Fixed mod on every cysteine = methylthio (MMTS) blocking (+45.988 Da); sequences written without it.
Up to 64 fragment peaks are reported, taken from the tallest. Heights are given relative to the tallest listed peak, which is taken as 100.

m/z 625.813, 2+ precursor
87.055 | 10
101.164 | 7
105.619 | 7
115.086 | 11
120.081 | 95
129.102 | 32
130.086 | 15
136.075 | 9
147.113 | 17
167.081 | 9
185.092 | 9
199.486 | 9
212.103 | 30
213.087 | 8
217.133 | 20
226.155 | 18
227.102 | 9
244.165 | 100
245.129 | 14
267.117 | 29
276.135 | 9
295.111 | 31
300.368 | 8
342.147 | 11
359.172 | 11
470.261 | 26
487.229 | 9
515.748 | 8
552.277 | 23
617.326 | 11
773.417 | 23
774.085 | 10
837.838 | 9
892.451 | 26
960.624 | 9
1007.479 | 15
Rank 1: FPNFQFPEPK
ID confidence: confident
Close rivals: none in contention
Formula: C62H83N13O15 | Calculated mass: 1249.6132 Da | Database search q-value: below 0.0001
Fragment assignments:
| m/z | ion |
|---|---|
| 87.055 | imm N |
| 120.081 | imm F |
| 129.102 | y1-H2O |
| 130.086 | y1-NH3 |
| 147.113 | y1 |
| 212.103 | internal PN |
| 217.133 | a2 |
| 226.155 | y2-H2O |
| 227.102 | internal PE |
| 244.165 | y2 |
| 245.129 | b2 |
| 276.135 | internal FQ |
| 342.147 | b3-NH3 |
| 359.172 | b3 |
| 470.261 | y4 |
| 487.229 | internal PNFQ |
| 552.277 | y9²⁺ |
| 617.326 | y5 |
| 892.451 | y7 |

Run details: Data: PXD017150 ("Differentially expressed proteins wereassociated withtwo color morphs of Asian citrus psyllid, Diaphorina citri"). Taxonomy: Diaphorina citri. Enzyme: trypsin. Mass spectrometer used: Q Exactive.